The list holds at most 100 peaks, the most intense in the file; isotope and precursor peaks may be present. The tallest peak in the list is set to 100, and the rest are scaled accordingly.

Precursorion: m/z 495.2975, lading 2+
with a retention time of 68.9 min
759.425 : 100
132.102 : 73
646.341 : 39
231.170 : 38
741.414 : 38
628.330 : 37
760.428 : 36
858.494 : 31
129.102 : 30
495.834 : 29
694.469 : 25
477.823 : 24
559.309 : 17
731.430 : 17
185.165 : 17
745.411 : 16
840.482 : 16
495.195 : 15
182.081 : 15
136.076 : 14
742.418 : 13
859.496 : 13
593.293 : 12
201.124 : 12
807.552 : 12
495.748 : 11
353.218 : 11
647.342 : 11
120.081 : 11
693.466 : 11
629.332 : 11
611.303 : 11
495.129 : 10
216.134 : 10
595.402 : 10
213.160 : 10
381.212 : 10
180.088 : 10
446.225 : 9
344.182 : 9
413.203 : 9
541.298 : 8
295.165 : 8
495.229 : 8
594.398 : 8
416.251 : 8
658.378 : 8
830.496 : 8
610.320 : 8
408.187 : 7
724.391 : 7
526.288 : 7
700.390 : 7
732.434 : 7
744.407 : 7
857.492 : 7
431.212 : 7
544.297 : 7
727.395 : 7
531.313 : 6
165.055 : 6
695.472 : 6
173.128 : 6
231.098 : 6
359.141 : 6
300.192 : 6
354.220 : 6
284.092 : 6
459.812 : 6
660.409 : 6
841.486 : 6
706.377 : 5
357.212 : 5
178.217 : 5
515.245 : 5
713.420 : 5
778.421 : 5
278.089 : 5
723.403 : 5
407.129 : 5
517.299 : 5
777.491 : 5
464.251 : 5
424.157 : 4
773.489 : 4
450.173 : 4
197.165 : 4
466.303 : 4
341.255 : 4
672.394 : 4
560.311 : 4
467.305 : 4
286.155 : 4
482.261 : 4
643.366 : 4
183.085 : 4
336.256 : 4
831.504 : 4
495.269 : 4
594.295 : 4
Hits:
#1 SKTEISLVL, 0.99
Monoisotopic mass: 988.5805 Da | Mass error: -0.0 ppm | Bonds covered: 6 of 8 | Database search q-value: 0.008 | Source protein: Ras GTPase-activating-like protein IQGAP2 (IQGAP2, Q13576) | Taxon: Homo sapiens
Labelled peaks: 759.425 = b7+ | 132.102 = y1+ | 646.341 = b6+ | 231.170 = y2+ | 741.414 = b7-H2O+ | 628.330 = b6-H2O+ | 760.428 = b7+ isotope | 858.494 = b8+ | 559.309 = b5+ | 731.430 = a7+ | 840.482 = b8-H2O+ | 742.418 = b7-H2O+ isotope | 859.496 = b8+ isotope | 201.124 = IS internal | 647.342 = b6+ isotope | 629.332 = b6-H2O+ isotope | 216.134 = b2+ | 213.160 = y2-H2O+ | 446.225 = b4+ | 344.182 = TEI internal | 541.298 = b5-H2O+ | 830.496 = a8+ | 732.434 = a7+ isotope | 431.212 = TEIS internal | 531.313 = a5+ | 173.128 = IS-CO internal | 231.098 = TE internal | 300.192 = SLV internal | 841.486 = b8-H2O+ isotope | 560.311 = b5+ isotope | 831.504 = a8+ isotope

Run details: The sample is from Homo sapiens. Recorded for this sample: extract: HLA-I bound peptides (immunoprecipitation). Enzyme field: none; sample not digested. These are HCD spectra acquired on Orbitrap Fusion Lumos.